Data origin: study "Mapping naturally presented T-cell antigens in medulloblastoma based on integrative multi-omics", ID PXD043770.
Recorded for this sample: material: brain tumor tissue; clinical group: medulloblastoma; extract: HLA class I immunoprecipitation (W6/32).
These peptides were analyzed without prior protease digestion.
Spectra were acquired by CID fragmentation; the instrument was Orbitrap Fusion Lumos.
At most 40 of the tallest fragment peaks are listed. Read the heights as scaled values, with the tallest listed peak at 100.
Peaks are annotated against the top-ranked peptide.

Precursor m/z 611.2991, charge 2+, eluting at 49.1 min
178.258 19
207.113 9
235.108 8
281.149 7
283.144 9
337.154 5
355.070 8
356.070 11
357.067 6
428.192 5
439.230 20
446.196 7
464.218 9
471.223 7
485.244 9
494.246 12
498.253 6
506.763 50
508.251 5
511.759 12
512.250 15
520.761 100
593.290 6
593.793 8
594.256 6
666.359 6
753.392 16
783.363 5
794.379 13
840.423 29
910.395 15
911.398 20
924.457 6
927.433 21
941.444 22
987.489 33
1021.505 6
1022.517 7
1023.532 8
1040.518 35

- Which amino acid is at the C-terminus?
  Arginine, i.e. R.

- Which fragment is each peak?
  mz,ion
439.230,y3+ +YTR
666.359,y5+ +NI
753.392,y6+ +S
840.423,y7+ +S
987.489,y8+ +F
494.246,y8++
235.108,b2+ +YA
783.363,b7+
485.244,y8-H2O++
1040.518,y9-H2O+
520.761,y9-H2O++
207.113,a2+

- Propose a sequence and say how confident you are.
  YAFSSNIYTR, 99%

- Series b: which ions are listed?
  b2 and b7.

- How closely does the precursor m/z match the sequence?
  Using the theoretical m/z of 611.2986, one obtains an error of +0.9 ppm.

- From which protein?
  Epidermal growth factor receptor kinase substrate 8 (EPS8, Q12929), residues 491 to 500.